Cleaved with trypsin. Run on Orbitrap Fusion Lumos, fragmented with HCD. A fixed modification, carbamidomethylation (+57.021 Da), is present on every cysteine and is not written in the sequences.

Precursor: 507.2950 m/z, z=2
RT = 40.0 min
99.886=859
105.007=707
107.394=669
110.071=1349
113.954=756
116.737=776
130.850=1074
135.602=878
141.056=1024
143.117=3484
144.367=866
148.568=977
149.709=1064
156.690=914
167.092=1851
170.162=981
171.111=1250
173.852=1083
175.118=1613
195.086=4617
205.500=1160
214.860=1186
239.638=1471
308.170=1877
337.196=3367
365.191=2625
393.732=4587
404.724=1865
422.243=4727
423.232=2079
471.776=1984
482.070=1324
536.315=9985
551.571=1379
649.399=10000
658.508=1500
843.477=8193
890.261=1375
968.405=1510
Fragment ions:
y1: 175.118
y3: 423.232
y4: 536.315
y5: 649.399
y6^2: 393.732
y7: 843.477
y7^2: 422.243
y8^2: 471.776
b2: 171.111
b4: 365.191
b5^2: 239.638
a2: 143.117
a4: 337.196
GH-28 internal: 167.092
GH internal: 195.086
GHI internal: 308.170
imm. H: 110.071
Potential peptides:
1) AVGHILFTR (0.99)
Mods: none | Precursor mass error: -6.3 ppm | Intensity explained: 73% | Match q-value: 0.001 | Neutral mass: 1012.575 Da | Stretches of unproven order: F7-T8